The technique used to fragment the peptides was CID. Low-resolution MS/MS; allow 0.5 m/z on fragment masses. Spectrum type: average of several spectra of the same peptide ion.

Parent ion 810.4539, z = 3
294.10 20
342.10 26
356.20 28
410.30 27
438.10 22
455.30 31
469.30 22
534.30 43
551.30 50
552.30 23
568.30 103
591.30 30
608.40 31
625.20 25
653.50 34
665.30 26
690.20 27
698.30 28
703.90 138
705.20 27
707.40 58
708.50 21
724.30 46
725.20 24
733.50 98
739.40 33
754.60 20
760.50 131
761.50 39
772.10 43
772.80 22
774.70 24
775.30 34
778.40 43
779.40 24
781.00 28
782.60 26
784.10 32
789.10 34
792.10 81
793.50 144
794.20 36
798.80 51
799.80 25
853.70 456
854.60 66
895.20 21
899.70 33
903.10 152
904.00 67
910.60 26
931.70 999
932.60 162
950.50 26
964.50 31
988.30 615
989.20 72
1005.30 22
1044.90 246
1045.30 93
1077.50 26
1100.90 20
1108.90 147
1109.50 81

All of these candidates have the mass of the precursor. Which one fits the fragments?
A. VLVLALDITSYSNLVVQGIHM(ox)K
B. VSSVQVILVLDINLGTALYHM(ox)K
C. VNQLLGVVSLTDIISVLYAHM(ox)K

C, namely VNQLLGVVSLTDIISVLYAHM(ox)K. For the b and y ions, the match counts are 5 for A, 3 for B and 20 for C.

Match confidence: almost certain, 99%
Peak labels: 294.10 = y2 | 342.10 = b3 | 455.30 = b4 | 551.30 = b5-17 | 552.30 = b5-17 13C | 568.30 = b5 | 625.20 = b6 | 665.30 = y5 | 703.90 = y12^2+ | 707.40 = b7-17 | 708.50 = b7-17 13C | 733.50 = b14^2+ | 760.50 = y13^2+ | 778.40 = y6 | 779.40 = y6 13C | 853.70 = y15^2+ | 903.10 = y16^2+ | 910.60 = b9 | 931.70 = y17^2+ | 988.30 = y18^2+ | 1044.90 = y19^2+ | 1077.50 = y9 | 1108.90 = y20^2+